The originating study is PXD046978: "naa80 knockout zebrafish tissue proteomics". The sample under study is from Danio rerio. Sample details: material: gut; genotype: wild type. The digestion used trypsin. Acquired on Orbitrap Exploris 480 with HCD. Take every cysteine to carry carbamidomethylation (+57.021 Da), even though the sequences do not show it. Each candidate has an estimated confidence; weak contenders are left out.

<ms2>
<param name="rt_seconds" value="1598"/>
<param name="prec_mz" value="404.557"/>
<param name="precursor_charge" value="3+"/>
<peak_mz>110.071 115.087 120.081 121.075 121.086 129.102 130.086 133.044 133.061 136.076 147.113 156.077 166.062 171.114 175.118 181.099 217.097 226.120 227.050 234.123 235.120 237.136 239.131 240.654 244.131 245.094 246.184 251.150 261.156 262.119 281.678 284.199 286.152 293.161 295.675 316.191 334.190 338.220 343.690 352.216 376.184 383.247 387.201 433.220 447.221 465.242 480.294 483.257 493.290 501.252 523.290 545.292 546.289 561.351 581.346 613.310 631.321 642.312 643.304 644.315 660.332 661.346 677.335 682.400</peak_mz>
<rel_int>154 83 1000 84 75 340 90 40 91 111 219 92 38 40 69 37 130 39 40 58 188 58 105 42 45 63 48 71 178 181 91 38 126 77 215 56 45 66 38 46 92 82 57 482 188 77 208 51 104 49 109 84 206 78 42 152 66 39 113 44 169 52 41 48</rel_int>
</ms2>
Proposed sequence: REFPTTPHVK
Certainty: very strong
PTMs: none; Calculated mass: 1210.6459 Da; Bonds covered: 8 of 9; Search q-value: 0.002; Measured neutral mass: 1210.649 Da; Order not fixed by the main ion series: R1-E2
Peaks accounted for:
147.113 y1
246.184 y2
383.247 y3
480.294 y4
240.654 y4²⁺
581.346 y5
682.400 y6
286.152 b2
433.220 b3
631.321 b5
129.102 y1-H2O
130.086 y1-NH3
613.310 b5-H2O
334.190 internal PHV
110.071 immonium H
120.081 immonium F
121.086 immonium F 13C